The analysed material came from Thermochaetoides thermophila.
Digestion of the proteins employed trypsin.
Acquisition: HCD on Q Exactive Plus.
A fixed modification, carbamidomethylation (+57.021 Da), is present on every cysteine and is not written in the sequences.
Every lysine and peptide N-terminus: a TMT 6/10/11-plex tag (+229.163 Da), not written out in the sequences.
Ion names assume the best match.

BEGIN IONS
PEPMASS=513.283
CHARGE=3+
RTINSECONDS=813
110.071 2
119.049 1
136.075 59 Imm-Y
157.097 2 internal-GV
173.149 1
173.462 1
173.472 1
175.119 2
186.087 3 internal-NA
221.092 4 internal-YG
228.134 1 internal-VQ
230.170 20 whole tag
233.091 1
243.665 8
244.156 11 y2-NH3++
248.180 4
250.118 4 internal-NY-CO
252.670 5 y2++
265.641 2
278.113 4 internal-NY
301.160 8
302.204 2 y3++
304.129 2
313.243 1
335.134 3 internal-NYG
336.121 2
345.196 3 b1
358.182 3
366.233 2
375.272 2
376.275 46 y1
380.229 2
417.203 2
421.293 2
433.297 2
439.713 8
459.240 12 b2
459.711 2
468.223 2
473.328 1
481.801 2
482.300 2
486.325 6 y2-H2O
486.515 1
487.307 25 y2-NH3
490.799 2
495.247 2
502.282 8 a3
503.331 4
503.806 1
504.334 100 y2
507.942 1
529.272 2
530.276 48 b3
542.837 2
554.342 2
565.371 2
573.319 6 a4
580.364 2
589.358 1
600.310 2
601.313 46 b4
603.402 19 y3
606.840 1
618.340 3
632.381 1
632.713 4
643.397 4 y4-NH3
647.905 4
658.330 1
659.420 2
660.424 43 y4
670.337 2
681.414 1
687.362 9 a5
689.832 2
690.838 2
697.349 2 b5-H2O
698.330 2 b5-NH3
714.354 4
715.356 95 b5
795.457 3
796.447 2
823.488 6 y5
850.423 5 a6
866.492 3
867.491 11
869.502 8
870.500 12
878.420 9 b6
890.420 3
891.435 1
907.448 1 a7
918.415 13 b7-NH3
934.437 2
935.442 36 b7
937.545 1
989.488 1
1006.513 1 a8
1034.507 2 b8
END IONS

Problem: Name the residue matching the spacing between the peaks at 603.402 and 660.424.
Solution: A residue mass of 57.021, that of glycine (G), matches the observed gap of 57.022.

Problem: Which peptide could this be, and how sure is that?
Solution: DNAANYGVQK
Confidence in the match: very high
Could also be: n/a

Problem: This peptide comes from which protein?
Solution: NADH-ubiquinone oxidoreductase 49 kDa subunit-like protein (CTHT_0057080, G0SCG0, Chaetomium thermophilum), residues 89 to 98.

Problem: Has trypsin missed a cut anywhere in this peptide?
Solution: Zero missed sites.